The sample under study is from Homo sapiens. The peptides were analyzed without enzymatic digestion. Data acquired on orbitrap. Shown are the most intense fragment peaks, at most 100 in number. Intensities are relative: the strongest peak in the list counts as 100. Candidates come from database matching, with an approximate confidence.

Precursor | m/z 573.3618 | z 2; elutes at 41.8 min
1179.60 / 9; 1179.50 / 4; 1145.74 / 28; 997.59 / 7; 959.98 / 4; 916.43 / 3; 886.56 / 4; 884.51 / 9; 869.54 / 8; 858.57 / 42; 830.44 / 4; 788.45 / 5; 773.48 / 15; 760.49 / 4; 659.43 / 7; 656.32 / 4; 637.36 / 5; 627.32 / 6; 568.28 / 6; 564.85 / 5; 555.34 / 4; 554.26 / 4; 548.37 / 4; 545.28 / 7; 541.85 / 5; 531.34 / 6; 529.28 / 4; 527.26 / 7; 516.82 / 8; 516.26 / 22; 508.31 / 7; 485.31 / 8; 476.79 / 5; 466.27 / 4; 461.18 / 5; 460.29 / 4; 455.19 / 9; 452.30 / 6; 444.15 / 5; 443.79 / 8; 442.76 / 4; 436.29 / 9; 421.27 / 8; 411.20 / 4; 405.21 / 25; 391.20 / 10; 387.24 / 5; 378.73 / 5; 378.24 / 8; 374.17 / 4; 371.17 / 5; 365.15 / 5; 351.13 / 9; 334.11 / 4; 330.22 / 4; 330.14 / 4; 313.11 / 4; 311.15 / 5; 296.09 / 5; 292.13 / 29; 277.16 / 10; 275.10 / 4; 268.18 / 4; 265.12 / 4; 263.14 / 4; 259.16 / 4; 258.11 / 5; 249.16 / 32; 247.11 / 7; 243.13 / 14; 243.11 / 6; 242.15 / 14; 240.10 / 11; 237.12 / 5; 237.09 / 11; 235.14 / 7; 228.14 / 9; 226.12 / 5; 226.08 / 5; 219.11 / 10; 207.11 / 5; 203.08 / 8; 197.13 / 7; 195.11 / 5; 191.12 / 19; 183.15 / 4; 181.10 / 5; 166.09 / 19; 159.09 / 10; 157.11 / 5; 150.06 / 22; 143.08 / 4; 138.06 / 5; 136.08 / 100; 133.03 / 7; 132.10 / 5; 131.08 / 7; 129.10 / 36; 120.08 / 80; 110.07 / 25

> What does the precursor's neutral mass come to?
1144.709 Da, the result of (m/z minus 1.00728) times 2.

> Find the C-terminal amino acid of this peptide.
L/I (leucine or isoleucine).

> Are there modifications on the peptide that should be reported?
Negative.

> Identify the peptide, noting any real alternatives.
#1 KRVFKNLQL [almost certain]

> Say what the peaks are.
imm. F 120.08 | y1 132.10 | y2-H2O 242.15 | y2-NH3 243.13 | b2-NH3 268.18 | b5 2+ 330.22 | b6-H2O 2+ 378.24 | b6-NH3 2+ 378.73 | b6 2+ 387.24 | b7 2+ 443.79 | b4 531.34 | parent-NH3 2+ 564.85 | b5 659.43 | b6 773.48 | a7 858.57 | b7-NH3 869.54 | b7 886.56 | b8-NH3 997.59

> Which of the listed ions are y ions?
y1.

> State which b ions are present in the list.
b4, b5, b6 and b7.

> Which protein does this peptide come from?
DNA topoisomerase 1 (TOP1, P11387), residues 545 to 553.

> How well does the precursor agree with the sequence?
Theoretical m/z = 573.3613, thus error = +0.9 ppm.